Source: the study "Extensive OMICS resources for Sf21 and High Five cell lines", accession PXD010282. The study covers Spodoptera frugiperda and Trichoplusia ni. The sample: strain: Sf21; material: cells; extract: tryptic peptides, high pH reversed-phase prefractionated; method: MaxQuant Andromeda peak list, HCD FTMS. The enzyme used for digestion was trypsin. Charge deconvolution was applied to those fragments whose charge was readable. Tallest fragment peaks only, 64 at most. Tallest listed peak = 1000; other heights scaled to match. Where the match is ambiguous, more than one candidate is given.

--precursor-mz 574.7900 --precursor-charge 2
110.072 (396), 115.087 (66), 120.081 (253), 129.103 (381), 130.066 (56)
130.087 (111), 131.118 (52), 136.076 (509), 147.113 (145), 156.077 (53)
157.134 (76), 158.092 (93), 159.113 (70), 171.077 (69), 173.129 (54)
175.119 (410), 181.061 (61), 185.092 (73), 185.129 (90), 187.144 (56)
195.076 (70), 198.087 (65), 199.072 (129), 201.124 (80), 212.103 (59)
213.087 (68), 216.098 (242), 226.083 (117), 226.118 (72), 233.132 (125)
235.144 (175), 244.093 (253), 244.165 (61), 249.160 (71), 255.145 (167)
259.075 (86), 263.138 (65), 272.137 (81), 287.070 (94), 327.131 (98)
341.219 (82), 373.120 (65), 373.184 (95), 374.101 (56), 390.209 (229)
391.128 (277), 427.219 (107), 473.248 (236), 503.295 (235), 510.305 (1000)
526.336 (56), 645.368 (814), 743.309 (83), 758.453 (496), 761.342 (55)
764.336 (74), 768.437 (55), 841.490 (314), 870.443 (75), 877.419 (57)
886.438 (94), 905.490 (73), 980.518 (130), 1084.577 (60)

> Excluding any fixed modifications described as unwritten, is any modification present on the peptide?
Yes, modified as follows: oxidation on M3.

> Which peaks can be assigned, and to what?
[(175.119, "y1"), (390.209, "y3"), (503.295, "y4"), (645.368, "y6"), (758.453, "y7"), (905.490, "y8"), (244.093, "b2"), (391.128, "b3"), (158.092, "y1-NH3"), (272.137, "y2-NH3"), (373.184, "y3-NH3"), (841.490, "y8-CH4SO"), (226.083, "b2-H2O"), (327.131, "b3-CH4SO"), (373.120, "b3-H2O"), (374.101, "b3-NH3"), (216.098, "a2")]

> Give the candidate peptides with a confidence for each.
NEM(ox)LAAITNR (0.85); or NEM(ox)LAALTNR (0.10)
Mass alone cannot separate the I and L versions.

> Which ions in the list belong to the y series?
y1, y3, y4, y6, y7 and y8.

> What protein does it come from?
Nucleosome assembly protein 1-like 1 isoform X1 (LOC118270957, A0A9R0D6Y5, Spodoptera frugiperda), residues 67 to 76; number of other genes with the same peptide: 1.